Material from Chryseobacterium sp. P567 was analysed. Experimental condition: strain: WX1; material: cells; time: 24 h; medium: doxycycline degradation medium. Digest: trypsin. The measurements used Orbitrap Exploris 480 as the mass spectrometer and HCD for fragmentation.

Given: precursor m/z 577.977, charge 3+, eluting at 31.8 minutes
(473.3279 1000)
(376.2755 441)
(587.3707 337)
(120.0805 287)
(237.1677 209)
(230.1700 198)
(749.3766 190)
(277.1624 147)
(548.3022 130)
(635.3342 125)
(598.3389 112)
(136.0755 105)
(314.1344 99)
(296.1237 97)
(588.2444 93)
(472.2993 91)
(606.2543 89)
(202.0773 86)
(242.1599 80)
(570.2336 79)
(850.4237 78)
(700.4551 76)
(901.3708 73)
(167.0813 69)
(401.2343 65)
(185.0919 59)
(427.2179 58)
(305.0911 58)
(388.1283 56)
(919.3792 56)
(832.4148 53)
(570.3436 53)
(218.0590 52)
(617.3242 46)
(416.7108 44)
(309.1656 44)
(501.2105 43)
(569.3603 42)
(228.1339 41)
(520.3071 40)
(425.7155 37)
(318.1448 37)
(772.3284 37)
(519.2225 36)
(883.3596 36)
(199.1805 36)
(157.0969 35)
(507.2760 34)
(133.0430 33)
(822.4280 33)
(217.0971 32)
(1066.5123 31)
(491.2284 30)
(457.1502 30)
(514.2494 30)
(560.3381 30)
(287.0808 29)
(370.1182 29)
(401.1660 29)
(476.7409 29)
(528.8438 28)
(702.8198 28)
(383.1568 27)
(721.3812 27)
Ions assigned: 473.33 -> y2; 376.28 -> y1; 587.37 -> y3; 237.17 -> y2(2+); 230.17 -> whole tag; 314.13 -> internal PSE; 296.12 -> internal PSE-18; 588.24 -> b6-18; 606.25 -> b6; 700.46 -> y4; 901.37 -> b9-18; 167.08 -> internal SP-18; 185.09 -> internal SP; 427.22 -> internal PSEL; 305.09 -> b3; 388.13 -> b4-18; 919.38 -> b9; 570.34 -> y3-17; 218.06 -> b2; 501.21 -> b5-18; 569.36 -> y3-18; 228.13 -> internal IN; 772.33 -> b8-18; 519.22 -> b5; 157.10 -> internal SP-28; 133.04 -> a1; 491.23 -> a5; 287.08 -> b3-18; 401.17 -> internal SPSE
Possible identities:
* C(cam)GSTLSPSELINPK(tmt) 99%
Elemental formula: C71[13C]4H127N18[15N]O25S
Cleavages seen: 9 of 13
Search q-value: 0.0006
Measured neutral mass: 1730.909 Da